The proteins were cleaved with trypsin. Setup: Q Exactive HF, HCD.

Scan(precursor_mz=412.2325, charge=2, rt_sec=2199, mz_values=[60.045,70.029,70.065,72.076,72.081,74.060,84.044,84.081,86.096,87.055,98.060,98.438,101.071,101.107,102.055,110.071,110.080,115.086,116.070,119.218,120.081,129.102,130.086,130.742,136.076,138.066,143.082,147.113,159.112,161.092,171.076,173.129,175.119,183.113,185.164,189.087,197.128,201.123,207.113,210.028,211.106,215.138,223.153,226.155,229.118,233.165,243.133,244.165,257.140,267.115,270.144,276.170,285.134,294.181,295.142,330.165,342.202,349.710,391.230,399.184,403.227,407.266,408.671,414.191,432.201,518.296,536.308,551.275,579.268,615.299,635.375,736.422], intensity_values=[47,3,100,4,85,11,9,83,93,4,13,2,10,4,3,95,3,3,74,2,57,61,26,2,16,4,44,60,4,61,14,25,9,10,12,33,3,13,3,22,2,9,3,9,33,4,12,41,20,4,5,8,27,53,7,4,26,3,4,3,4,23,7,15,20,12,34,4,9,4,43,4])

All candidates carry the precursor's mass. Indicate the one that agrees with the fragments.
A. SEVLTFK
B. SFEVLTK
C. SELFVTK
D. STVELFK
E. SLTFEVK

D, that is, STVELFK.

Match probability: 98%
Fragment matches: y1+ at 147.113, y2+ at 294.181, y3+ at 407.266, y4+ at 536.308, y5+ at 635.375, y6+ at 736.422, b2+ at 189.087, y1-H2O+ at 129.102, y1-NH3+ at 130.086, y2-H2O+ at 276.170, y4-H2O+ at 518.296, b2-H2O+ at 171.076, b3-H2O+ at 270.144, b4-H2O+ at 399.184, a1+ at 60.045, a2+ at 161.092, prec-H2O++ at 403.227, TV-CO internal at 173.129, TV-H2O internal at 183.113, TV internal at 201.123, VE-H2O internal at 211.106, EL-CO internal at 215.138, VE internal at 229.118, EL internal at 243.133, TVE internal at 330.165, VEL internal at 342.202, V immonium at 72.081, T immonium at 74.060, E-H2O immonium at 84.044, K-NH3 immonium at 84.081, L/I immonium at 86.096, K immonium at 101.107, E immonium at 102.055, F immonium at 120.081